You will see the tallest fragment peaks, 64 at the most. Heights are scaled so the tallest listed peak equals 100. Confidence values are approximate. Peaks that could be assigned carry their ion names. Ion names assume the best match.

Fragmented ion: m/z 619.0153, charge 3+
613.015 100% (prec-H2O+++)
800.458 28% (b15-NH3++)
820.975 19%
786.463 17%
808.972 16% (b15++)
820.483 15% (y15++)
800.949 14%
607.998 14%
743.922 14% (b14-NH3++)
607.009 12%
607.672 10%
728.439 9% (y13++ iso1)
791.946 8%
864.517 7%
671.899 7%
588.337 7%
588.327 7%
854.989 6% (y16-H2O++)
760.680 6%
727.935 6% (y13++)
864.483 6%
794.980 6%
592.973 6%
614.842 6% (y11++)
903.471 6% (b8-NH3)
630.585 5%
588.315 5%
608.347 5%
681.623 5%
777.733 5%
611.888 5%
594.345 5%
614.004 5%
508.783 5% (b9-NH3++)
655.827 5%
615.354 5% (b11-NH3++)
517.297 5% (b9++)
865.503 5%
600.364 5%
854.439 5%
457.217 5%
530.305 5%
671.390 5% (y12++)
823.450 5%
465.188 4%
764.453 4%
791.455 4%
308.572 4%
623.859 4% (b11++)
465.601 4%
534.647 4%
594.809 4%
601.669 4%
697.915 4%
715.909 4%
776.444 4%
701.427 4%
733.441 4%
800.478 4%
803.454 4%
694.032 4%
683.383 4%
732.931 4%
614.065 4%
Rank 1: QSNAILRHLGRSLGLYG - probable, 90%
Calculated monoisotopic mass: 1854.0224 Da
Mass error: +0.9 ppm
Intensity explained: 43%
Backbone bonds with an ion: 7 of 16
Order not shown by the fragments: Q1-S2, N3-A4, R7-L9, G10-R11, S12-L15, Y16-G17

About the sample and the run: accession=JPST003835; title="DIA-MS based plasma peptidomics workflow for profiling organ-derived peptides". The biological material was derived from Mus musculus. Experimental condition: material: liver; extract: endogenous peptide extract. Digestion enzyme: none used. Spectra from timsTOF HT.